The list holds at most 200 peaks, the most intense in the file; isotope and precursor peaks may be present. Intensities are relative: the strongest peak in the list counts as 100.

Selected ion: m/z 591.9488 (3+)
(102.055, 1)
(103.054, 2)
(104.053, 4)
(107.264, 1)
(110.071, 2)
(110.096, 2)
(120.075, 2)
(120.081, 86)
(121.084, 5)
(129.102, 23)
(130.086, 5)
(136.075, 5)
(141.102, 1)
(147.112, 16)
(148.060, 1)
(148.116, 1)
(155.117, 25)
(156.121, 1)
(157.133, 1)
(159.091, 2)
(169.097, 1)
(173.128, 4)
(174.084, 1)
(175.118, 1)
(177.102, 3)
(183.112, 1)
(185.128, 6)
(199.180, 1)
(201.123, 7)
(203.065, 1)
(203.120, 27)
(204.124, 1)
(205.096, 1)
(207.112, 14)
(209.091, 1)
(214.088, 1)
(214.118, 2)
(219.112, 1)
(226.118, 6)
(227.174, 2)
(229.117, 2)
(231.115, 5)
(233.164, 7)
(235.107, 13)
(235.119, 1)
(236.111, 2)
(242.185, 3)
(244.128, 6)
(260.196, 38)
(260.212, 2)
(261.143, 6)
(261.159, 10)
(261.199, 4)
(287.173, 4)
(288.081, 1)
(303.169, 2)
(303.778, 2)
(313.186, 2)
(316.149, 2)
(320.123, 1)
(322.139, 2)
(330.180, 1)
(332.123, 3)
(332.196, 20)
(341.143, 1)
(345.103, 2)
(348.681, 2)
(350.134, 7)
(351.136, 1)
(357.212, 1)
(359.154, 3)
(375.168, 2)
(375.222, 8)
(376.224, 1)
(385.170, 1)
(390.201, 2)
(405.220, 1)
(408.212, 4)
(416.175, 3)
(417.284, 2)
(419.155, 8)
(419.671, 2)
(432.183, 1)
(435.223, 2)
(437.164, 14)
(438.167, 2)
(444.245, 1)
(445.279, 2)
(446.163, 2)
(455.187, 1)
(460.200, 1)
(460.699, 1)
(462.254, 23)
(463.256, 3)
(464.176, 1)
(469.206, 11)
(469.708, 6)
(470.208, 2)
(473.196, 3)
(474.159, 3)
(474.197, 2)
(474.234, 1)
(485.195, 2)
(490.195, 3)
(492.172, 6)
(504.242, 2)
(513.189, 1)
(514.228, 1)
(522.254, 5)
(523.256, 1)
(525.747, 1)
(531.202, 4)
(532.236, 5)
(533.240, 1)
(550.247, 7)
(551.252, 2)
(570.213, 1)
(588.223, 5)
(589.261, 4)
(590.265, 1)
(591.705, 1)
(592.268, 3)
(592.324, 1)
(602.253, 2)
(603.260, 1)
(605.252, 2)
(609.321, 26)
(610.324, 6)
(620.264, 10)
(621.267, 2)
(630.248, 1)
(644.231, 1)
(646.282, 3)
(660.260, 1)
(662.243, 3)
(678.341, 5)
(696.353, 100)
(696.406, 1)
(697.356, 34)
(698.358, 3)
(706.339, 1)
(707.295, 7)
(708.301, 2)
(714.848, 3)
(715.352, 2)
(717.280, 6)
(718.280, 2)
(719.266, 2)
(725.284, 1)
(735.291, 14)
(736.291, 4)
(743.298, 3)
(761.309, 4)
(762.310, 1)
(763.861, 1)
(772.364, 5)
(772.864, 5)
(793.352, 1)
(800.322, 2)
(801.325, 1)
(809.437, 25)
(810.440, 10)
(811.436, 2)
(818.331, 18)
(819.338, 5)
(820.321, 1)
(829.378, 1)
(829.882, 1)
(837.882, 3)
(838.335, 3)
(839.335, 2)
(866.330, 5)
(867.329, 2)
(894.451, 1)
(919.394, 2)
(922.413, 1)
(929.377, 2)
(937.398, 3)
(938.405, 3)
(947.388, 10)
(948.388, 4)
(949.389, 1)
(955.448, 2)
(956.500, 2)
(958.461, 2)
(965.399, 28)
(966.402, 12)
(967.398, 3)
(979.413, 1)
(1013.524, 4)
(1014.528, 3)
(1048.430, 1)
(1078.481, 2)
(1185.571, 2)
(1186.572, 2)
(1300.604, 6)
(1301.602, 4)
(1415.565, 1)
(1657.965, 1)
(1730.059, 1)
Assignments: 104.053 [immonium M], 120.081 [immonium F], 121.084 [immonium F isotope], 129.102 [y1-H2O], 130.086 [y1-NH3], 147.112 [y1], 148.116 [y1 isotope], 173.128 [internal IS-CO], 177.102 [internal GF-CO], 183.112 [internal IS-H2O], 201.123 [internal IS], 203.065 [internal SD], 203.120 [a2], 204.124 [a2 isotope], 205.096 [internal GF], 207.112 [internal SF-CO], 229.117 [internal DL], 231.115 [b2], 233.164 [internal FI-CO], 235.107 [internal SF], 236.111 [internal SF isotope], 242.185 [y2-H2O], 244.128 [internal DK], 260.196 [y2], 261.159 [internal FI], 288.081 [internal DGD], 316.149 [internal SDL], 320.123 [internal DGF], 322.139 [internal SFS], 332.123 [internal FSD-H2O], 345.103 [internal DGDG], 348.681 [y6 2+], 350.134 [internal FSD], 351.136 [internal FSD isotope], 357.212 [y3-H2O], 359.154 [internal DKD], 375.168 [internal MDK], 375.222 [y3], 376.224 [y3 isotope], 405.220 [y7 2+], 416.175 [internal DKDG], 435.223 [internal ISFS], 437.164 [internal SFSD], 438.167 [internal SFSD isotope], 444.245 [y4-H2O], 462.254 [y4], 463.256 [y4 isotope], 474.234 [b4], 490.195 [internal MDKD], 589.261 [b5], 590.265 [b5 isotope], 609.321 [y5], 610.324 [y5 isotope], 646.282 [b6], 678.341 [y6-H2O], 696.353 [y6], 697.356 [y6 isotope], 698.358 [y6 2nd isotope], 706.339 [y13-NH3 2+], 714.848 [y13 2+], 715.352 [y13 2+ isotope], 743.298 [b7-H2O], 761.309 [b7], 762.310 [b7 isotope], 772.364 [y14 2+], 772.864 [y14 2+ isotope], 800.322 [b8-H2O], 801.325 [b8-H2O isotope], 809.437 [y7], 810.440 [y7 isotope], 811.436 [y7 2nd isotope], 818.331 [b8], 819.338 [b8 isotope], 829.378 [y15-NH3 2+], 829.882 [y15-NH3 2+ isotope], 837.882 [y15 2+], 937.398 [a9], 938.405 [a9 isotope], 947.388 [b9-H2O], 948.388 [b9-H2O isotope], 949.389 [b9-H2O 2nd isotope], 956.500 [y8], 965.399 [b9], 966.402 [b9 isotope], 967.398 [b9 2nd isotope], 1013.524 [y9], 1014.528 [y9 isotope], 1078.481 [b10], 1185.571 [y11], 1186.572 [y11 isotope], 1300.604 [y12], 1301.602 [y12 isotope]
Possible identities:
* VMDKDGDGFISFSDLK | 99%
Mass error: -2.6 ppm
Matched intensity: 70%
Stretches of unproven order: none

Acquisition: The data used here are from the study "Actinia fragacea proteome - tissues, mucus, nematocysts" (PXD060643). Sample from Actinia fragacea. Sample details: extract: SDT buffer protein extract, trypsin digest. Digestion: trypsin. Acquisition: HCD on Q Exactive HF.